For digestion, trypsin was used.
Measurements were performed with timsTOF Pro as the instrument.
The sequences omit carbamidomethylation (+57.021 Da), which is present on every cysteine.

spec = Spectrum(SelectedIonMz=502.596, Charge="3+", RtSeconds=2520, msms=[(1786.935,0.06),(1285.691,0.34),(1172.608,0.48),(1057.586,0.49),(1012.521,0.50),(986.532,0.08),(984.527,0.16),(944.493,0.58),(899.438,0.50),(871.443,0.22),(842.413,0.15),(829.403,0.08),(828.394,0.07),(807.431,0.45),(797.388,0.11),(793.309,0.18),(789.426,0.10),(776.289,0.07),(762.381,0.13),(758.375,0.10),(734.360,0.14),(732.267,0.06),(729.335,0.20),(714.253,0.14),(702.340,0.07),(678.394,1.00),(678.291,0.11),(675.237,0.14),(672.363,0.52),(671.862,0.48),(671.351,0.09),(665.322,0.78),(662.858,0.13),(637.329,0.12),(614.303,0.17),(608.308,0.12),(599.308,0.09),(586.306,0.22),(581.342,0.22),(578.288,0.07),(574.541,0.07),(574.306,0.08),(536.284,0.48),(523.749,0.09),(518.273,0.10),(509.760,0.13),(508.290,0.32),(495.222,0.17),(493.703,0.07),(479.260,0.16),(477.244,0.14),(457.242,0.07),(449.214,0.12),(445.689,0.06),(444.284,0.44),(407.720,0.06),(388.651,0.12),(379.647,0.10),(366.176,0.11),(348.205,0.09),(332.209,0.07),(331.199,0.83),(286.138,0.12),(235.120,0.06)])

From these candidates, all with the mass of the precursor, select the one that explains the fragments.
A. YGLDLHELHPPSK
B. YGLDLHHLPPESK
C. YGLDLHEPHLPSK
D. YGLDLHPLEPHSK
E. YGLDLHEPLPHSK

Selected: C, YGLDLHEPHLPSK. The number of matched b and y ions is 9 for A, 6 for B, 11 for C, 6 for D and 9 for E.

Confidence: 99%
Peak assignments:
* 678.394 = y6
* 331.199 = y3
* 944.493 = y8
* 672.363 = y12++ iso1
* 1057.586 = y9
* 1172.608 = y10
* 671.862 = y12++
* 807.431 = y7
* 444.284 = y4
* 1285.691 = y11
* 581.342 = y5
* 495.222 = internal DLHE
* 479.260 = internal LDLH
* 477.244 = internal LHEP
* 662.858 = y12-H2O++
* 286.138 = internal GLD
* 366.176 = internal DLH
* 789.426 = y7-H2O
* 348.205 = internal PHL
* 578.288 = y10-NH3++
* 828.394 = b7
* 235.120 = internal PH